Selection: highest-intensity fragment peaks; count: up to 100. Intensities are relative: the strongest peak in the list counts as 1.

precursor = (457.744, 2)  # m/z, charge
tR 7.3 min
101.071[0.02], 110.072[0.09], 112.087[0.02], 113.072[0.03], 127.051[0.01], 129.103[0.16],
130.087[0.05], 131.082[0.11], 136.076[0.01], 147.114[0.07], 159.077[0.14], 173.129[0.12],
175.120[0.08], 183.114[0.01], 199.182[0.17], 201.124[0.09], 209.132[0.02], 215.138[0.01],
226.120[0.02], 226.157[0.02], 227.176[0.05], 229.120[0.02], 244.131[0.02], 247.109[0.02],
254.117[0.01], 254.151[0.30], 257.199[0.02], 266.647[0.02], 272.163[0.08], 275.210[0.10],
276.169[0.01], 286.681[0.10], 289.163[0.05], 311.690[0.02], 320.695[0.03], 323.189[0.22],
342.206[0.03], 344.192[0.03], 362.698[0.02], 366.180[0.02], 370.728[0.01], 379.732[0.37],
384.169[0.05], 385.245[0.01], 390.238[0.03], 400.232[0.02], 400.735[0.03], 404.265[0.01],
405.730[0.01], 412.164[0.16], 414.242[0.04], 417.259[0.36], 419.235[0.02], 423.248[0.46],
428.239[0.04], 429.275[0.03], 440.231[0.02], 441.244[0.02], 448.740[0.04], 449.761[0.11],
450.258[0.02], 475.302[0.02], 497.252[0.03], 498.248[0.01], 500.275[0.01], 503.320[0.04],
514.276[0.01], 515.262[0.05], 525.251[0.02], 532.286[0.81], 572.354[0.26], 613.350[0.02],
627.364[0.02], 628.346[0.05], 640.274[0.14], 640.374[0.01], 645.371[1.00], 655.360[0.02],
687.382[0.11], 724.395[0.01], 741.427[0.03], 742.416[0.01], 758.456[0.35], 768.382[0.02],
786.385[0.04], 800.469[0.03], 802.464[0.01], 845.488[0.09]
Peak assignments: {"y(1) +K": 147.114, "y(2) +K": 275.210, "y(3) +D": 390.238, "y(4) +L": 503.320, "y(5) +H": 640.374, "y(5)++": 320.695, "b(3) +[Gln->pyro-Glu]-QYH": 412.164, "b(4) +L": 525.251, "b(5) +D": 640.274, "b(6) +K": 768.382, "y(1)-H2O": 129.103, "y(1)-NH3": 130.087, "y(2)-H2O": 257.199, "y(5)-H2O++": 311.690, "b(4)-H2O++": 254.117, "a(2)": 247.109, "a(3)": 384.169, "a(4)": 497.252, "precursor-H2O++": 448.740, "imm(Q)": 101.071, "imm(H)": 110.072, "imm(Y)": 136.076}
Top candidate: [Gln->pyro-Glu]-QYHLDKK (strong)
Modifications: cyclisation to pyroglutamate on the N-terminus; Monoisotopic mass: 913.4658 Da; Matched intensity: 15%; From protein: D-ribose-binding protein (DEACI_0955, A0A8S0W7J6); Protein's organism: Acididesulfobacillus acetoxydans; Precursor neutral mass: 913.473 Da; Residues whose order the peaks leave open: Q1-Y2

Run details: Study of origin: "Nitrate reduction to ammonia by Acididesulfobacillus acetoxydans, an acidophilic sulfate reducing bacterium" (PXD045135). Origin (species): Acididesulfobacillus acetoxydans. Experimental condition: strain: DSM 29876; material: cells; medium: anoxic basal medium with glycerol and yeast extract; time: mid-exponential phase; treatment: nitrate as electron acceptor (20 mM nitrate). The sample was digested using trypsin. MS/MS on Orbitrap Exploris 480, fragmentation by HCD.